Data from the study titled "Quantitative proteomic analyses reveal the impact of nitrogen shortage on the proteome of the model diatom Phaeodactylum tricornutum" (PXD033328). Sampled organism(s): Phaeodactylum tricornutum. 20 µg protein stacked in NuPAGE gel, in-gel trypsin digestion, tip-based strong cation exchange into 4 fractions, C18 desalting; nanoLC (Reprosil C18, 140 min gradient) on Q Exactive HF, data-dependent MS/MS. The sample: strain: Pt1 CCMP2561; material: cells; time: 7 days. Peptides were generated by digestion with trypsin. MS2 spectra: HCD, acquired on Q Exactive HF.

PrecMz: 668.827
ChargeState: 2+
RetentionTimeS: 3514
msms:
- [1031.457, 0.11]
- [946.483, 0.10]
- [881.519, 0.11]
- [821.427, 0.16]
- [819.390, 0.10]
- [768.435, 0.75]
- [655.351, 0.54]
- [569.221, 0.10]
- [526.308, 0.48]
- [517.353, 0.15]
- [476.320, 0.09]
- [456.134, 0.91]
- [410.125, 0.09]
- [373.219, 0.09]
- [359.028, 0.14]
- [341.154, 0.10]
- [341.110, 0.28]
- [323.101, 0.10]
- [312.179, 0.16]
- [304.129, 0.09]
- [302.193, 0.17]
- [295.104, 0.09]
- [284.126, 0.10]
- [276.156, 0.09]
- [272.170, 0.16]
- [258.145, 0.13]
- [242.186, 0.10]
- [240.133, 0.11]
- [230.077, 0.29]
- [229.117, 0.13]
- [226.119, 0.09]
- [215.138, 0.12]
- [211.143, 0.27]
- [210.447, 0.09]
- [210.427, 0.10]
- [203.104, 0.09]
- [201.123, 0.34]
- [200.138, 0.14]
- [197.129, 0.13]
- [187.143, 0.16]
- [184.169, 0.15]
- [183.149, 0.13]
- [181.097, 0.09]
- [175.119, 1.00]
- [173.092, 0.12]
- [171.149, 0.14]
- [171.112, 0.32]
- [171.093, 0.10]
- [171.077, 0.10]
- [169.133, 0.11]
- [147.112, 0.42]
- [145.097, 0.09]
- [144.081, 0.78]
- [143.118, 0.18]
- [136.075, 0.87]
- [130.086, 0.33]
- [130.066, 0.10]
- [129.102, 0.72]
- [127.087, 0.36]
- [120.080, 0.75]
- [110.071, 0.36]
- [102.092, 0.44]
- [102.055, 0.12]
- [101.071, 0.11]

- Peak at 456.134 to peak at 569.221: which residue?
  It works out to 113.087, which fits leucine or isoleucine (L/I) (residue mass 113.084).

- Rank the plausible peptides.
  - [Gln->pyro-Glu]-QDGGDILETIHR: 99%

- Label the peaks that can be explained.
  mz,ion
175.119,y1
456.134,b5
768.435,y6
655.351,y5
526.308,y4
110.071,imm. H
230.077,int. DGG
341.110,b4
312.179,y2
102.055,imm. E
101.071,imm. Q
881.519,y7
323.101,b4-H2O
569.221,b6